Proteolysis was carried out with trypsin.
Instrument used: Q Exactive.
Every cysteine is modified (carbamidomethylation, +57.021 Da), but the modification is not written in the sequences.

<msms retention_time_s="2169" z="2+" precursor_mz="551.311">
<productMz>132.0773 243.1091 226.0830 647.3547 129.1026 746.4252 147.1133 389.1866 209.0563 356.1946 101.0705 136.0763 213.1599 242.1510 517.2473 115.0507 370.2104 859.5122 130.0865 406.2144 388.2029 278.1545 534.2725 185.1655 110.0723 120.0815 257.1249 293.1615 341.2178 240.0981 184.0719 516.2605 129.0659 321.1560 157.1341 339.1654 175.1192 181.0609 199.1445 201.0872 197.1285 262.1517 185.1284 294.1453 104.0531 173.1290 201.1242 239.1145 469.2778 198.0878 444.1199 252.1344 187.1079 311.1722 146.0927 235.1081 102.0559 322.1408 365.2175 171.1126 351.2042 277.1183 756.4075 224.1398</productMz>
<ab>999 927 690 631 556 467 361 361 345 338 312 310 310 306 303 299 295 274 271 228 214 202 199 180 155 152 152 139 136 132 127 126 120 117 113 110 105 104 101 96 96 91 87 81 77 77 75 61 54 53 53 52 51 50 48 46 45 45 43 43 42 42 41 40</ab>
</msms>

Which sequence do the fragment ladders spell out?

At charge 2+, a precursor m/z of 551.311 gives a neutral mass of 1100.607 Da.

y ions in order from the C-terminus, measured from water plus a proton (19.018):
y1 147.1133: +128.0955 = K
y2 278.1545: +131.0412 = M
y3 406.2144: +128.0599 = Q
y4 534.2725: +128.0581 = Q
y5 647.3547: +113.0822 = L/I
y6 746.4252: +99.0705 = V
y7 859.5122: +113.0870 = L/I
From the last y ion to the intact peptide (MH+): 242.10 = a gap that may be N + Q (this step gives no order)

b ladder from the N-terminus, baseline proton = 1.007:
b2 243.1091: +242.1018 = a gap that may be N + Q (this step gives no order)
b3 356.1946: +113.0855 = L/I

Putting the steps together: (242.1018 Da)LVLQQMK. This is not a full sequence. L is written for L/I.

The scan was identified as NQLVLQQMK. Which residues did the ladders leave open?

242.1018: NQ, 242.102 by calculation
Total: 1100.601 Da calculated, 1100.607 Da from the precursor.

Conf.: 99%
Assigned peaks:
m/z 243.1091: b2
m/z 226.0830: b2-NH3
m/z 647.3547: y5
m/z 129.1026: y1-H2O
m/z 746.4252: y6
m/z 147.1133: y1
m/z 389.1866: y3-NH3
m/z 356.1946: b3
m/z 101.0705: imm Q
m/z 213.1599: internal LV
m/z 242.1510: internal QL
m/z 517.2473: y4-NH3
m/z 370.2104: internal LQQ
m/z 859.5122: y7
m/z 130.0865: y1-NH3
m/z 406.2144: y3
m/z 388.2029: y3-H2O
m/z 278.1545: y2
m/z 534.2725: y4
m/z 185.1655: internal LV-CO
m/z 257.1249: internal QQ
m/z 341.2178: internal QLV
m/z 516.2605: y4-H2O
m/z 339.1654: b3-NH3
m/z 104.0531: imm M
m/z 469.2778: internal VLQQ